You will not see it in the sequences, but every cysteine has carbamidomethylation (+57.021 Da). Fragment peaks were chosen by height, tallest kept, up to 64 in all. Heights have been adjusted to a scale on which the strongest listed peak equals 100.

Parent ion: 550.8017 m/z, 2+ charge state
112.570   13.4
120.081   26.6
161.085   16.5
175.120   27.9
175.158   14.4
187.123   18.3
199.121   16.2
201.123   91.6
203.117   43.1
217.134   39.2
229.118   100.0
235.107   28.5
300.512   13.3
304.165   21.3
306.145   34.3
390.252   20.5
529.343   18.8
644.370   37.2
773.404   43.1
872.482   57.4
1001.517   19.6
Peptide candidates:
1. VEVEDILQR | confident, 99%
Mods: none
Calculated mass: 1099.5873 Da
Explained intensity: 56%
Bond coverage: 6 of 8
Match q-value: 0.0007
Protein: RCK N-terminal domain-containing protein (LOC112288568, A0A2K1JTR1)
Taxon: Physcomitrium patens
Observed mass: 1099.589 Da
Stretches of unproven order: I6-Q8
Annotation: 175.12 (y1), 201.12 (a2), 229.12 (b2), 529.34 (y4), 644.37 (y5), 773.40 (y6), 872.48 (y7), 1001.52 (y8)

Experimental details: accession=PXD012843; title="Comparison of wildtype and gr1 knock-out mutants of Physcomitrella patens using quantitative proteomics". Organism(s): Physcomitrium patens. The study asks how loss of the plastid/mitochondrial glutathione reductase GR1 affects the moss proteome and redox balance. Wild-type background (redox sensor line) and gr1 knockout protonema were metabolically labelled with 15N and mixed, under low light or after 1 h of high light, with one label swap per light condition. Proteolysis was carried out with trypsin. MS2 spectra: HCD, acquired on Q Exactive.